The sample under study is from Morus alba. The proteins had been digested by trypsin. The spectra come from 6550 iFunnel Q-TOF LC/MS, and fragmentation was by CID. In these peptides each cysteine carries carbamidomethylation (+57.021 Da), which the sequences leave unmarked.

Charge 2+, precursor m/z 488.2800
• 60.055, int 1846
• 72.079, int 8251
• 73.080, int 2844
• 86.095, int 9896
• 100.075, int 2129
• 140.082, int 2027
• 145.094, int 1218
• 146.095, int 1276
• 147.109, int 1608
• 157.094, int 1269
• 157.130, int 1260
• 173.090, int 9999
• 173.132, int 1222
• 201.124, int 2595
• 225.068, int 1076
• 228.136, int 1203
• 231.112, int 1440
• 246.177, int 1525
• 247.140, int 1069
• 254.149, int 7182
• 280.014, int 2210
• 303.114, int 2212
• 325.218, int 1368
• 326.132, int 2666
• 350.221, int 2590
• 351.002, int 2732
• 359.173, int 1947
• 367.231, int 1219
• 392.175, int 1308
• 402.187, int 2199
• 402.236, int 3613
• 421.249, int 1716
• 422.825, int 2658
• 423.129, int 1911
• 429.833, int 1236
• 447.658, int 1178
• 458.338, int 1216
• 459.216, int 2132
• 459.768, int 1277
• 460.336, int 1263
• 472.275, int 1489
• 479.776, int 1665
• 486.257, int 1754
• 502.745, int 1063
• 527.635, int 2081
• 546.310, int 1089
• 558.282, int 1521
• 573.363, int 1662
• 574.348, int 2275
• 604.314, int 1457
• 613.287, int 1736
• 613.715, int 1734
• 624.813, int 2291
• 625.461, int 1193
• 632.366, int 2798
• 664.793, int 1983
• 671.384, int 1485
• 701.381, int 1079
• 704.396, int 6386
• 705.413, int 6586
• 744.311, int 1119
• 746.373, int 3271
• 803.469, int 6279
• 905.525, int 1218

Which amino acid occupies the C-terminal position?
That is lysine (K).

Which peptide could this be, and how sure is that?
ATVMDLVVK
Reliability: 0.99

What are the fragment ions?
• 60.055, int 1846 ?
• 72.079, int 8251 immonium V
• 73.080, int 2844 ?
• 86.095, int 9896 immonium L/I
• 100.075, int 2129 ?
• 140.082, int 2027 ?
• 145.094, int 1218 a2
• 146.095, int 1276 ?
• 147.109, int 1608 ?
• 157.094, int 1269 ?
• 157.130, int 1260 ?
• 173.090, int 9999 b2
• 173.132, int 1222 ?
• 201.124, int 2595 ?
• 225.068, int 1076 ?
• 228.136, int 1203 ?
• 231.112, int 1440 ?
• 246.177, int 1525 y2
• 247.140, int 1069 ?
• 254.149, int 7182 b3-H2O
• 280.014, int 2210 ?
• 303.114, int 2212 ?
• 325.218, int 1368 ?
• 326.132, int 2666 ?
• 350.221, int 2590 ?
• 351.002, int 2732 ?
• 359.173, int 1947 ?
• 367.231, int 1219 ?
• 392.175, int 1308 ?
• 402.187, int 2199 ?
• 402.236, int 3613 y7++
• 421.249, int 1716 ?
• 422.825, int 2658 ?
• 423.129, int 1911 ?
• 429.833, int 1236 ?
• 447.658, int 1178 ?
• 458.338, int 1216 y4
• 459.216, int 2132 ?
• 459.768, int 1277 ?
• 460.336, int 1263 ?
• 472.275, int 1489 ?
• 479.776, int 1665 precursor-NH3++
• 486.257, int 1754 ?
• 502.745, int 1063 ?
• 527.635, int 2081 ?
• 546.310, int 1089 ?
• 558.282, int 1521 ?
• 573.363, int 1662 y5
• 574.348, int 2275 ?
• 604.314, int 1457 ?
• 613.287, int 1736 b6-H2O
• 613.715, int 1734 ?
• 624.813, int 2291 ?
• 625.461, int 1193 ?
• 632.366, int 2798 ?
• 664.793, int 1983 ?
• 671.384, int 1485 ?
• 701.381, int 1079 ?
• 704.396, int 6386 y6
• 705.413, int 6586 ?
• 744.311, int 1119 ?
• 746.373, int 3271 ?
• 803.469, int 6279 y7
• 905.525, int 1218 ?

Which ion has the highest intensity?
The peak at m/z 173.090 is the ion b2, which here means the first 2 residues (AT), charge 1+.